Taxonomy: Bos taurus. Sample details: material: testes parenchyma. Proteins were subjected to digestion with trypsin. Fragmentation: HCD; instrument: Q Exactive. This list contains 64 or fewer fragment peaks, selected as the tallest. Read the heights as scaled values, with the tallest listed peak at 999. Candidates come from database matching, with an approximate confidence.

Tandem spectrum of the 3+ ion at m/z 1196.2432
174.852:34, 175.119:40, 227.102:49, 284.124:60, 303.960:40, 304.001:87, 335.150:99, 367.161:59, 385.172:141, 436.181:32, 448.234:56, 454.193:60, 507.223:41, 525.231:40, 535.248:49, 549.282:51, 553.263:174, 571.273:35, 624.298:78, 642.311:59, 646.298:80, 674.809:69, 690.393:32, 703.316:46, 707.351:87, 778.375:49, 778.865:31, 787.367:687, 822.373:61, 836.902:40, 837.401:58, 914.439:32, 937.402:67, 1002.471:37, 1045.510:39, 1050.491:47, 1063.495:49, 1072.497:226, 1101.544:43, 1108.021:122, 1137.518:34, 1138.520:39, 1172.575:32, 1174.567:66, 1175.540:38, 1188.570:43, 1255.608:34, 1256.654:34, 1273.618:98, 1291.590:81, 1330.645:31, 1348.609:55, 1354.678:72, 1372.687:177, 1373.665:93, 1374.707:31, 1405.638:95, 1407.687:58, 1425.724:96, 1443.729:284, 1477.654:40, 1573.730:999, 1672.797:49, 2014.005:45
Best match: LASPSGSTSSGLEVVAPEGTSVPAGGPGSLDDSATIC(+57.02)R
Confidence in the match: 99%
Formula: C148H244N42O59S | Calculated monoisotopic mass: 3585.7104 Da | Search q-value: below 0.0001 | Protein match: Transcription intermediary factor 1-beta (TRIM28, E1BJG5) | Protein positions: 595-632 | Taxon: Bos taurus | Precursor neutral mass: 3585.708 Da | Order taken from the database: L1-L12, P17-S21, P23-A24, P27-G28, S33-A34
Marked peaks:
* 175.119 = y1
* 335.150 = y2
* 448.234 = y3
* 549.282 = y4
* 707.351 = y6
* 822.373 = y7
* 937.402 = y8
* 1050.491 = y9
* 1137.518 = y10
* 1291.590 = y12
* 646.298 = y12(2+)
* 1348.609 = y13
* 674.809 = y13(2+)
* 1405.638 = y14
* 703.316 = y14(2+)
* 1573.730 = y16
* 787.367 = y16(2+)
* 1672.797 = y17
* 836.902 = y17(2+)
* 1072.497 = y22(2+)
* 1108.021 = y23(2+)
* 1045.510 = b12
* 1174.567 = b13
* 1273.618 = b14
* 1372.687 = b15
* 1443.729 = b16
* 2014.005 = b22
* 778.865 = y16-NH3(2+)
* 1063.495 = y22-H2O(2+)
* 1255.608 = b14-H2O
* 1354.678 = b15-H2O
* 1425.724 = b16-H2O
* 227.102 = int(PE)
* 284.124 = int(PEG)
* 385.172 = int(PEGT)
* 571.273 = int(PEGTSV)
* 837.401 = y17(2+)+i
* 1138.520 = y10+i